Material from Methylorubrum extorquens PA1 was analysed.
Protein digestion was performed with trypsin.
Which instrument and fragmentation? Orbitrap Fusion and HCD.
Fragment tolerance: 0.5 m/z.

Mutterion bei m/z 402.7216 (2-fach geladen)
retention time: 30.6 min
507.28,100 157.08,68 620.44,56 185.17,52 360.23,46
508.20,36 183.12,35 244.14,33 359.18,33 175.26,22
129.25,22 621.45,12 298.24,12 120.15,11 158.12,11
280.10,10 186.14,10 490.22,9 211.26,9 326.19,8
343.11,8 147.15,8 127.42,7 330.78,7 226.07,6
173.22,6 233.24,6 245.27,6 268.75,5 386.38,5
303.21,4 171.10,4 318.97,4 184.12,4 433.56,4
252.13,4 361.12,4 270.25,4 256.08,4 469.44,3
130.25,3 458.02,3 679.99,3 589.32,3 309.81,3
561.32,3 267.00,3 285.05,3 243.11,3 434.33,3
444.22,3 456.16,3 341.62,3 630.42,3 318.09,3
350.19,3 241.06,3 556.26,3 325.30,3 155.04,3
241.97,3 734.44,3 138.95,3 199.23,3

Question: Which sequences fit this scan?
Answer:
* SPLFGQR (confidence 0.99)

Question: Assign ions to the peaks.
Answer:
y(1) 175.26
y(2) 303.21
y(3) 360.23
y(4) 507.28
y(5) 620.44
y(6)^2+ 359.18
b(2) 185.17
b(3) 298.24
b(6) 630.42
y(4)-NH3 490.22
b(3)-H2O 280.10
a(3) 270.25
a(2) or y(1)-H2O 157.08
F immonium 120.15
y(3) 13C 361.12
y(4) 13C 508.20
y(5) 13C 621.45

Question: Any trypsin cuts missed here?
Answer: None were missed.